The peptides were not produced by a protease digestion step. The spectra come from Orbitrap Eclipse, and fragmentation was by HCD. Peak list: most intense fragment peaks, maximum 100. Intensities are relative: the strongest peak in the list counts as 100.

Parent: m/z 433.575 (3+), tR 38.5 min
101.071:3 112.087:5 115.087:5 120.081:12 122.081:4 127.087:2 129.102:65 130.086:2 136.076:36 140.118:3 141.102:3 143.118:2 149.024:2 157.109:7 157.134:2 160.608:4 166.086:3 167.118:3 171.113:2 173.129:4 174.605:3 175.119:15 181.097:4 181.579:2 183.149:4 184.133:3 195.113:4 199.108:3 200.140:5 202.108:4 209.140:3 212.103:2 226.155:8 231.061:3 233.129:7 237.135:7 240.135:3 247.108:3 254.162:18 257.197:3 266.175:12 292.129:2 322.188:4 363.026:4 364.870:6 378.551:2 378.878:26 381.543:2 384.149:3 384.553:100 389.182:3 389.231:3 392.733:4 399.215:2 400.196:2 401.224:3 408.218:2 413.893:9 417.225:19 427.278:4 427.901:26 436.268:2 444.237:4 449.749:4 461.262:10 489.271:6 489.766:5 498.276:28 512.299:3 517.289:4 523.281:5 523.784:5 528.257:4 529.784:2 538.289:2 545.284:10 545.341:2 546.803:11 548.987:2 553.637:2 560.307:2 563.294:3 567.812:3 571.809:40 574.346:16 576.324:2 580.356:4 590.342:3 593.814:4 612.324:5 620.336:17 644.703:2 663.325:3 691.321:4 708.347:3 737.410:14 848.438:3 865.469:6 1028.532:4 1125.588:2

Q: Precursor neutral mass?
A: The value is 1297.703 Da, the product of (m/z − 1.00728) and 3.

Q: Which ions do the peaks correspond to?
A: 166.086: y1+ +F, 322.188: y2+ +R, 523.281: y7++, 571.809: y8++ +P, 381.543: y8+++, 254.162: b2+ +RP, 417.225: b3+ +Y, 545.284: b4+ +Q, 708.347: b5+ +Y, 489.271: b7++ +LR, 461.262: y3-NH3+, 574.346: y4-NH3+, 737.410: y5-NH3+, 865.469: y6-NH3+, 1028.532: y7-NH3+, 1125.588: y8-NH3+, 563.294: y8-NH3++, 237.135: b2-NH3+, 399.215: b3-H2O+, 400.196: b3-NH3+, 528.257: b4-NH3+, 691.321: b5-NH3+, 389.231: a3+, 517.289: a4+, 427.901: prec-NH3+++, 389.182: internal-PYQ, 101.071: imm(Q), 112.087: imm(R-NH3), 120.081: imm(F), 136.076: imm(Y), 523.784: y7++ isotope

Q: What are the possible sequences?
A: RPYQYLRRF
Chance of being right: 0.99